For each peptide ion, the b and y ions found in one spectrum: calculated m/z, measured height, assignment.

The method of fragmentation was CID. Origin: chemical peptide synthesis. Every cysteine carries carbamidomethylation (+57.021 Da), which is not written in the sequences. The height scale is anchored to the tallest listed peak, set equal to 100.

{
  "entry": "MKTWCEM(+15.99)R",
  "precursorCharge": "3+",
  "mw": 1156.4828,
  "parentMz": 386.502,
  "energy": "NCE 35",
  "peaks": [[161.581,1,"y2++"],[175.119,2,"y1"],[181.099,1,"b3++"],[226.102,1,"y3++"],[260.143,6,"b2"],[274.138,3,"b4++"],[306.117,7,"y4++"],[322.154,8,"y2"],[354.154,7,"b5++"],[361.190,1,"b3"],[399.157,2,"y5++"],[418.675,2,"b6++"],[449.681,17,"y6++"],[451.197,17,"y3"],[492.193,1,"b7++"],[513.728,100,"y7++"],[547.270,2,"b4"],[611.228,7,"y4"],[707.300,1,"b5"],[797.307,1,"y5"],[836.343,1,"b6"],[898.355,1,"y6"]]
}

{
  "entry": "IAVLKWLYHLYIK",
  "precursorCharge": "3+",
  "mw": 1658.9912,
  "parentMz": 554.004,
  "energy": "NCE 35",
  "peaks": [[185.128,7,"b2"],[212.134,1,"y3++"],[260.197,1,"y2"],[263.192,1,"b5++"],[284.197,4,"b3"],[337.205,4,"y5++"],[356.231,1,"b6++"],[397.281,2,"b4"],[418.737,5,"y6++"],[423.260,3,"y3"],[475.279,1,"y7++"],[494.305,1,"b8++"],[525.376,2,"b5"],[536.344,13,"y4"],[562.834,2,"b9++"],[568.319,4,"y8++"],[619.376,2,"b10++"],[632.366,19,"y9++"],[673.403,8,"y5"],[688.908,33,"y10++"],[700.908,8,"b11++"],[711.455,2,"b6"],[738.442,100,"y11++"],[757.450,9,"b12++"],[773.961,54,"y12++"],[824.539,3,"b7"],[836.466,6,"y6"],[949.551,3,"y7"],[987.603,2,"b8"],[1124.661,1,"b9"],[1135.630,5,"y8"],[1237.746,1,"b10"],[1263.725,1,"y9"],[1376.809,1,"y10"],[1400.809,1,"b11"]]
}

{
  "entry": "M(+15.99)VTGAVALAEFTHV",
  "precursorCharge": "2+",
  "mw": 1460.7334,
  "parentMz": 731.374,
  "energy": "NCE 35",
  "peaks": [[247.111,16,"b2"],[255.145,9,"y2"],[348.159,10,"b3"],[356.193,5,"y3"],[405.180,2,"b4"],[444.235,1,"y8++"],[476.217,20,"b5"],[503.261,30,"y4"],[529.287,2,"y10++"],[575.286,37,"b6"],[608.322,3,"y12++"],[632.304,45,"y5"],[646.323,26,"b7"],[672.834,21,"b13++"],[703.341,74,"y6"],[759.407,32,"b8"],[816.425,46,"y7"],[830.444,33,"b9"],[887.462,100,"y8"],[959.487,25,"b10"],[986.531,53,"y9"],[1057.568,12,"y10"],[1106.555,7,"b11"],[1114.589,39,"y11"],[1207.603,11,"b12"],[1215.637,65,"y12"],[1314.705,1,"y13"],[1344.662,1,"b13"]]
}

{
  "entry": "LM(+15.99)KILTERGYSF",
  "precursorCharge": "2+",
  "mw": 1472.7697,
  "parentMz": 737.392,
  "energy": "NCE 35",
  "peaks": [[253.118,3,"y2"],[261.127,9,"b2"],[379.677,1,"y6++"],[389.222,10,"b3"],[416.182,1,"y3"],[423.244,1,"b7++"],[430.201,1,"y7++"],[473.203,1,"y4"],[501.294,2,"b8++"],[502.306,18,"b4"],[529.805,1,"b9++"],[543.285,1,"y9++"],[607.332,47,"y10++"],[611.337,24,"b10++"],[615.390,11,"b5"],[629.304,14,"y5"],[654.853,28,"b11++"],[680.850,13,"y11++"],[716.438,4,"b6"],[758.347,14,"y6"],[845.480,4,"b7"],[859.394,48,"y7"],[972.479,100,"y8"],[1001.581,5,"b8"],[1058.603,2,"b9"],[1085.563,52,"y9"],[1213.658,28,"y10"],[1221.666,5,"b10"],[1308.698,1,"b11"],[1360.693,1,"y11"]]
}

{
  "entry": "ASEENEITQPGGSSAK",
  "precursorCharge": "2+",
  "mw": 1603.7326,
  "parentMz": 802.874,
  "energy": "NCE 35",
  "peaks": [[288.119,1,"b3"],[305.182,1,"y3"],[392.214,1,"y4"],[416.712,1,"y9++"],[417.162,1,"b4"],[449.235,1,"y5"],[506.257,1,"y6"],[531.205,1,"b5"],[594.796,1,"y12++"],[603.310,100,"y7"],[659.318,1,"y13++"],[660.247,6,"b6"],[723.839,2,"y14++"],[731.368,17,"y8"],[767.355,1,"y15++"],[773.331,13,"b7"],[832.416,36,"y9"],[874.379,9,"b8"],[945.500,17,"y10"],[1002.437,43,"b9"],[1074.543,5,"y11"],[1099.490,1,"b10"],[1156.512,1,"b11"],[1188.585,5,"y12"],[1213.533,1,"b12"],[1300.565,2,"b13"],[1317.628,1,"y13"],[1387.597,1,"b14"],[1446.671,1,"y14"],[1458.634,2,"b15"]]
}

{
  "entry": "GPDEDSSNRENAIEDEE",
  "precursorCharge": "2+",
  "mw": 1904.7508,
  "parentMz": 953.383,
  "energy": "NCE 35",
  "peaks": [[270.108,1,"b3"],[277.103,1,"y2"],[392.130,4,"y3"],[399.151,3,"b4"],[514.178,9,"b5"],[521.173,15,"y4"],[544.218,1,"b10++"],[601.210,3,"b6"],[601.239,3,"b11++"],[609.765,1,"y10++"],[634.257,12,"y5"],[636.758,5,"b12++"],[653.281,1,"y11++"],[688.242,3,"b7"],[693.300,8,"b13++"],[696.797,1,"y12++"],[705.294,6,"y6"],[754.311,1,"y13++"],[757.821,19,"b14++"],[802.285,2,"b8"],[815.335,47,"b15++"],[819.337,8,"y7"],[876.346,1,"y15++"],[879.856,34,"b16++"],[924.872,1,"y16++"],[958.386,4,"b9"],[1087.429,20,"b10"],[1104.480,7,"y9"],[1201.472,27,"b11"],[1218.523,7,"y10"],[1272.509,40,"b12"],[1305.555,6,"y11"],[1385.593,100,"b13"],[1392.587,18,"y12"],[1507.614,6,"y13"],[1514.635,18,"b14"],[1629.662,6,"b15"],[1636.657,2,"y14"],[1751.684,1,"y15"],[1758.705,1,"b16"]]
}

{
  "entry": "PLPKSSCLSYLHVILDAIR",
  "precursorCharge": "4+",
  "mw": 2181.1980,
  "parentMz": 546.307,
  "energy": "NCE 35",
  "peaks": [[175.119,1,"y1"],[180.124,1,"y3++"],[211.144,4,"b2"],[218.650,1,"b4++"],[262.166,1,"b5++"],[288.203,1,"y2"],[294.179,1,"y5++"],[305.682,1,"b6++"],[350.554,1,"y9+++"],[350.721,1,"y6++"],[359.240,1,"y3"],[385.697,1,"b7++"],[400.255,1,"y7++"],[404.908,1,"y10+++"],[433.919,1,"y11+++"],[436.292,1,"b4"],[442.239,1,"b8++"],[461.908,8,"b12+++"],[468.785,1,"y8++"],[471.614,1,"y12+++"],[474.267,2,"y4"],[485.755,91,"b9++"],[494.931,6,"b13+++"],[523.324,1,"b5"],[524.957,3,"y13+++"],[525.327,3,"y9++"],[532.625,2,"b14+++"],[553.968,1,"y14+++"],[567.287,1,"b10++"],[570.320,1,"b15+++"],[582.978,1,"y15+++"],[587.351,7,"y5"],[606.859,1,"y10++"],[608.662,1,"b16+++"],[610.356,1,"b6"],[625.677,1,"y16+++"],[650.375,5,"y11++"],[658.028,100,"y17+++"],[670.036,1,"b18+++"],[692.358,3,"b12++"],[695.722,3,"y18+++"],[700.435,9,"y6"],[706.917,1,"y12++"],[741.892,1,"b13++"],[770.387,1,"b7"],[786.932,1,"y13++"],[798.434,1,"b14++"],[799.504,2,"y7"],[830.448,1,"y14++"],[873.964,2,"y15++"],[883.471,1,"b8"],[912.490,1,"b16++"],[936.562,1,"y8"],[938.011,1,"y16++"],[948.008,1,"b17++"],[970.503,1,"b9"],[986.538,1,"y17++"],[1043.080,1,"y18++"],[1049.647,1,"y9"],[1133.566,1,"b10"],[1212.710,1,"y10"],[1246.650,1,"b11"],[1412.826,1,"y12"]]
}

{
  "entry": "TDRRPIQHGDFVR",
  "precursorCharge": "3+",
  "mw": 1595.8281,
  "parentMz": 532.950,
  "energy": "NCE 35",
  "peaks": [[175.119,11,"y1"],[187.095,1,"b3++"],[211.132,1,"y3++"],[217.082,1,"b2"],[265.146,2,"b4++"],[268.645,1,"y4++"],[274.187,1,"y2"],[297.156,1,"y5++"],[365.685,9,"y6++"],[370.214,3,"b6++"],[373.183,3,"b3"],[421.256,61,"y3"],[429.714,1,"y7++"],[434.243,6,"b7++"],[486.257,3,"y8++"],[502.773,10,"b8++"],[529.284,1,"b4"],[536.283,1,"y4"],[588.797,100,"b10++"],[593.304,20,"y5"],[612.833,6,"y10++"],[626.337,2,"b5"],[662.331,29,"b11++"],[690.884,3,"y11++"],[711.865,32,"b12++"],[730.363,15,"y6"],[739.421,2,"b6"],[748.397,1,"y12++"],[858.422,2,"y7"],[867.480,1,"b7"],[971.506,1,"y8"],[1004.538,1,"b8"],[1068.558,2,"y9"],[1323.655,1,"b11"]]
}

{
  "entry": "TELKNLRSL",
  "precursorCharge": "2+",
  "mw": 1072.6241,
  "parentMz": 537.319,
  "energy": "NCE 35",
  "peaks": [[219.134,2,"y2"],[231.098,27,"b2"],[301.685,1,"y5++"],[344.182,8,"b3"],[350.205,1,"b6++"],[365.732,12,"y6++"],[375.235,8,"y3"],[422.274,100,"y7++"],[428.256,15,"b7++"],[471.772,8,"b8++"],[472.277,5,"b4"],[486.795,5,"y8++"],[488.319,18,"y4"],[586.320,5,"b5"],[602.362,74,"y5"],[699.404,3,"b6"],[730.457,34,"y6"],[843.541,26,"y7"],[855.505,1,"b7"],[942.537,1,"b8"],[972.584,1,"y8"]]
}

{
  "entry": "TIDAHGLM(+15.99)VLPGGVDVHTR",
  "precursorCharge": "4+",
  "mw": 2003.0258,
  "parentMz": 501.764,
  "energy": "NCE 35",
  "peaks": [[171.436,1,"y4+++"],[175.119,1,"y1"],[207.116,1,"y3++"],[209.778,1,"y5+++"],[215.139,5,"b2"],[256.651,1,"y4++"],[276.167,1,"y2"],[280.816,1,"y8+++"],[298.145,1,"b6++"],[313.167,7,"y9+++"],[314.164,1,"y5++"],[330.166,1,"b3"],[350.861,1,"y10+++"],[363.698,1,"y6++"],[383.884,1,"y11+++"],[392.209,1,"y7++"],[401.203,1,"b4"],[413.226,3,"y3"],[420.720,2,"y8++"],[428.205,2,"b8++"],[432.896,2,"y12+++"],[469.246,70,"y9++"],[477.739,14,"b9++"],[512.294,2,"y4"],[525.788,11,"y10++"],[534.281,18,"b10++"],[535.284,4,"y15+++"],[538.262,1,"b5"],[558.963,3,"y16+++"],[575.322,3,"y11++"],[576.963,1,"b17+++"],[582.808,2,"b11++"],[595.283,1,"b6"],[597.305,100,"y17+++"],[610.645,1,"b18+++"],[611.318,1,"b12++"],[627.321,1,"y5"],[635.000,3,"y18+++"],[639.829,1,"b13++"],[648.840,4,"y12++"],[689.363,1,"b14++"],[705.382,1,"y13++"],[708.367,1,"b7"],[726.389,1,"y6"],[746.877,1,"b15++"],[783.411,1,"y7"],[796.411,1,"b16++"],[802.422,1,"y15++"],[840.432,1,"y8"],[855.403,2,"b8"],[937.485,3,"y9"],[954.471,5,"b9"],[1050.569,1,"y10"],[1067.555,1,"b10"]]
}

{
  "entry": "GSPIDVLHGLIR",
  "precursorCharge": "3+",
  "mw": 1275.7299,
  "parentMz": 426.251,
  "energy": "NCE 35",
  "peaks": [[144.605,1,"y2++"],[145.061,5,"b2"],[175.119,1,"y1"],[242.114,1,"b3"],[288.203,1,"y2"],[298.187,1,"y5++"],[354.729,1,"y6++"],[355.198,1,"b4"],[401.287,1,"y3"],[404.264,3,"y7++"],[410.222,1,"b8++"],[458.309,1,"y4"],[461.777,4,"y8++"],[470.225,1,"b5"],[495.274,1,"b10++"],[518.319,4,"y9++"],[566.846,100,"y10++"],[595.367,1,"y5"],[610.362,1,"y11++"],[682.377,1,"b7"],[708.452,1,"y6"],[922.547,1,"y8"]]
}

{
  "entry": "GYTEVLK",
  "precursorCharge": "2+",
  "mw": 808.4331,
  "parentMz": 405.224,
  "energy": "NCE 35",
  "peaks": [[147.113,4,"y1"],[221.092,28,"b2"],[260.197,3,"y2"],[295.181,1,"y5++"],[322.140,5,"b3"],[359.265,1,"y3"],[376.713,1,"y6++"],[451.182,1,"b4"],[488.308,7,"y4"],[550.251,3,"b5"],[589.356,100,"y5"],[663.335,8,"b6"]]
}